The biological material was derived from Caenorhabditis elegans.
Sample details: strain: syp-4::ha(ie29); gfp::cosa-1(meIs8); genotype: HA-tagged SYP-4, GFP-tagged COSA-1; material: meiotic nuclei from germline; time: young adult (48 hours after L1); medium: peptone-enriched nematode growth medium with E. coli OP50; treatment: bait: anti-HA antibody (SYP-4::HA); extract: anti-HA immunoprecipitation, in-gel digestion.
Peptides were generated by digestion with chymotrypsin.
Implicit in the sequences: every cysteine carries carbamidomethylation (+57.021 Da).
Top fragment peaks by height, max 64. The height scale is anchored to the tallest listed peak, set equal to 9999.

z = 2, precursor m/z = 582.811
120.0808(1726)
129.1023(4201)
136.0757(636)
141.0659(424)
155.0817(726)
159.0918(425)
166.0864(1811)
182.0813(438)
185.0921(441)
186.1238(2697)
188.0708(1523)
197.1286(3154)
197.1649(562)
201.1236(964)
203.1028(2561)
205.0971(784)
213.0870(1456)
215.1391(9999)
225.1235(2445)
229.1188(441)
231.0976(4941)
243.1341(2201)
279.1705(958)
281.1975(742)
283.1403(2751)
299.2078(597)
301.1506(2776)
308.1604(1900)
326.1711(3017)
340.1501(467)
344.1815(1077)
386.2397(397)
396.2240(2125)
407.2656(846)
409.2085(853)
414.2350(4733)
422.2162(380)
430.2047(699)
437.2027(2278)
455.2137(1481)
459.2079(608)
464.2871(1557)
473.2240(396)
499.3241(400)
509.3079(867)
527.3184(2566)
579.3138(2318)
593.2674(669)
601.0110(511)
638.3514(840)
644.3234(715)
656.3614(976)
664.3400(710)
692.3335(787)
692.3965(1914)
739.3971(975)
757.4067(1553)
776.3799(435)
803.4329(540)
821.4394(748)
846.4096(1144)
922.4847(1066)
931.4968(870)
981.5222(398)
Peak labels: y1 at 166.0864, y2 at 279.1705, y3 at 407.2656, y4 at 464.2871, y5 at 579.3138, y6 at 692.3965, y7 at 821.4394, y8 at 922.4847, b2 at 243.1341, b3 at 344.1815, b4 at 473.2240, y7-H2O at 803.4329, b2-H2O at 225.1235, b3-H2O at 326.1711, b4-H2O at 455.2137, b9-H2O at 981.5222, a2 at 215.1391, GKL internal at 299.2078, DGK internal at 301.1506, IDGK internal at 414.2350, TEID internal at 459.2079, immonium F at 120.0808
Sequence: ELTEIDGKLF [very high]
Elemental formula: C53H85N11O18 | Theoretical neutral mass: 1163.6074 Da | Bond coverage: 8 of 9 | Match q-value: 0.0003 | Protein match: Peptidase M20 dimerisation domain-containing protein (CELE_Y71H2AM.11, Q9BL46) | Protein's organism: Caenorhabditis elegans | Observed mass: 1163.607 Da | Residues whose order the peaks leave open: E1-L2